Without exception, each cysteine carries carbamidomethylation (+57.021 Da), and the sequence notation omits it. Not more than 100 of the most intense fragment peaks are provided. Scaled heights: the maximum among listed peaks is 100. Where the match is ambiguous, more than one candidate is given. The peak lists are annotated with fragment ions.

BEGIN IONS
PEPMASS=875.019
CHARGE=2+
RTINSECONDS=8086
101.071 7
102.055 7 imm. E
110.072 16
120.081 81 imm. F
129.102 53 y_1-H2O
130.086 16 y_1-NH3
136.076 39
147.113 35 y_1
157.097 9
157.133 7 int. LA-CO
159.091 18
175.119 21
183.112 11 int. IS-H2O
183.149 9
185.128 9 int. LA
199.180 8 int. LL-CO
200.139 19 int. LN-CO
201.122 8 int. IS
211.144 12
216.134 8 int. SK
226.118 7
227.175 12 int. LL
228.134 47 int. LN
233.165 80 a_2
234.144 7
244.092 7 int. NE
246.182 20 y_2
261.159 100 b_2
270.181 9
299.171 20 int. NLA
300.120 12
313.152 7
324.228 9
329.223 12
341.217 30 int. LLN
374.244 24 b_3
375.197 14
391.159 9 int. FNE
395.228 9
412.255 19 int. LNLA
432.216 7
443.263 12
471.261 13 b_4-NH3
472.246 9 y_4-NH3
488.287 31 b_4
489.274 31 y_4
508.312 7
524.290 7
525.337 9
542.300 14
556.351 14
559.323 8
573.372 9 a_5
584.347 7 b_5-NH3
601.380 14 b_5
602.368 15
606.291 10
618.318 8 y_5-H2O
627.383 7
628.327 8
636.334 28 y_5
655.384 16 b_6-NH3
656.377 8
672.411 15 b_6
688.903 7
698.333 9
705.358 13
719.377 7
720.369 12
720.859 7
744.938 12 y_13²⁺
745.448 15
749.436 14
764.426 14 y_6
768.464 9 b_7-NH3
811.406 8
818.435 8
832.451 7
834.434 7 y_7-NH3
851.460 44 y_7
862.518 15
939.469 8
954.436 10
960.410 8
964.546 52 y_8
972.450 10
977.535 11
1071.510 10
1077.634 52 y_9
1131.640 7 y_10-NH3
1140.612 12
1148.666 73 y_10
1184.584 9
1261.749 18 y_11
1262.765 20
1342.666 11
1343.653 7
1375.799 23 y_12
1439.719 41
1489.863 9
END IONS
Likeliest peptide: FLLNLAIISKFNEVK
Probability: 99%
PTMs: none | Intensity explained: 64% | Bond coverage: 12 of 14 | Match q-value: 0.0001 | Protein: Long-chain-fatty-acid--CoA ligase 5 (Acsl5, Q8JZR0) | Observed mass: 1748.023 Da | Residues whose order the peaks leave open: F1-L2, N12-E13
Probably co-isolated: GVLDKDPCSVLPSDYDLFINLSR (3+, m/z 875.11): b_2 157.097, y_1 175.119, b_3 270.181, b_6 628.327, y_6 749.436, y_7 862.518, b_9 972.450, y_8 977.535, b_10 1071.510, y_9 1140.612, y_11 1342.666, y_12 1439.719

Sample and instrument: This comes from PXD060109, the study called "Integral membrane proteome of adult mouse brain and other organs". Source species: Mus musculus. Experimental condition: genotype: wild type; material: intestine; extract: integral membrane fraction (carbonate-extracted); time: adult. Digestion enzyme: trypsin.